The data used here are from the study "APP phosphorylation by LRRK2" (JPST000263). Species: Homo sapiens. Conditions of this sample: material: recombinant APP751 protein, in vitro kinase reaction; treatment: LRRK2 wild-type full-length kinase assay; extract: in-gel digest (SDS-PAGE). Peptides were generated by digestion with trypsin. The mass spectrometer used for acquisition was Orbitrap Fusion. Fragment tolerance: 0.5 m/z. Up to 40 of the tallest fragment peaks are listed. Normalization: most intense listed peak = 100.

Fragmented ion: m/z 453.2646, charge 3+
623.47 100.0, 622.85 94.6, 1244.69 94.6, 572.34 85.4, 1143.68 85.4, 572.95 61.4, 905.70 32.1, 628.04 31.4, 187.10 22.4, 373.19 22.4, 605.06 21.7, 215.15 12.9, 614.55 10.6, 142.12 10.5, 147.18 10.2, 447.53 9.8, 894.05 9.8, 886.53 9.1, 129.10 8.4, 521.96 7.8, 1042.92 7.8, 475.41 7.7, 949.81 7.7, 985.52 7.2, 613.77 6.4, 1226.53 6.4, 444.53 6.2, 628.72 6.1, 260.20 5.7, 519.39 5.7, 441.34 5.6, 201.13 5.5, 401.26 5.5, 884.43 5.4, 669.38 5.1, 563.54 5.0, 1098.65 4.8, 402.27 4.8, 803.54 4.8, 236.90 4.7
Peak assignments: y1 +K at 147.18, y2 +I at 260.20, y4 +TN at 475.41, y9 at 886.53, y10^2 +R at 521.96, y11 +T at 1143.68, y11^2 at 572.34, y12 +T at 1244.69, y12^2 at 622.85, b2 +LT at 215.15, b4^2 +TR at 236.90, b11 at 1098.65, y1-H2O at 129.10, y11-H2O^2 at 563.54, a2 at 187.10, parent-H2O^3 at 447.53
Peptide call: LTTRPGSGLTNIK (confident)
PTMs: none; Molecular formula: C58H104N18O19; Calculated mass: 1356.7725 Da; Mass error: -0.4 ppm; Bond coverage: 7 of 12; From protein: Amyloid-beta precursor protein (APP, P05067); Position in protein: 650-662; Cleavage: one end was not made by the enzyme